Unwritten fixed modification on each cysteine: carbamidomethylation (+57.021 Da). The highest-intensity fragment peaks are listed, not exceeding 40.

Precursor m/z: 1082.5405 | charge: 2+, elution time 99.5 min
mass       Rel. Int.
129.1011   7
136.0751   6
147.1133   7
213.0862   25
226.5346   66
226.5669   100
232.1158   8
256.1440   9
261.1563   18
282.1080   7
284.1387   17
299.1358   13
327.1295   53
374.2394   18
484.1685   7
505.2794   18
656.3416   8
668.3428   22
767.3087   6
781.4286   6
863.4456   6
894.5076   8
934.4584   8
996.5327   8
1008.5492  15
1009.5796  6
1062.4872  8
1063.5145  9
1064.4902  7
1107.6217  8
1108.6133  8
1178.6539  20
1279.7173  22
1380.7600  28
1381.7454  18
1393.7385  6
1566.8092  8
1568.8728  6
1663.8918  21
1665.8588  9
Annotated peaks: 327.1295 is PDN internal; 1380.7600 is y12+; 1279.7173 is y11+; 668.3428 is y5+; 1663.8918 is y14+; 1178.6539 is y10+; 261.1563 is y2+; 374.2394 is y3+; 505.2794 is y4+; 1008.5492 is y8+; 1107.6217 is y9+; 1566.8092 is y13+; 894.5076 is y7+; 656.3416 is PWTTAV internal; 129.1011 is y1-H2O+; 147.1133 is y1+; 484.1685 is b5-NH3+; 136.0751 is imm Y; 781.4286 is y6+; 767.3087 is b7-NH3+
Rank 1: SSPDNPWTTAVNLIYMLNK
Probability correct: 0.99
Modifications: none
Molecular formula: C97H150N24O30S
Precursor error: -0.3 ppm
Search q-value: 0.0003
Observed mass: 2163.066 Da

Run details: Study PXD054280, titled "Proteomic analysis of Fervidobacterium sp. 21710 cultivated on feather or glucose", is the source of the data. Recorded for this sample: organism: Fervidobacterium sp; strain: DSM 21710; genome: CP126500. Digestion protease: trypsin. Note that the instrument was Orbitrap Exploris 480.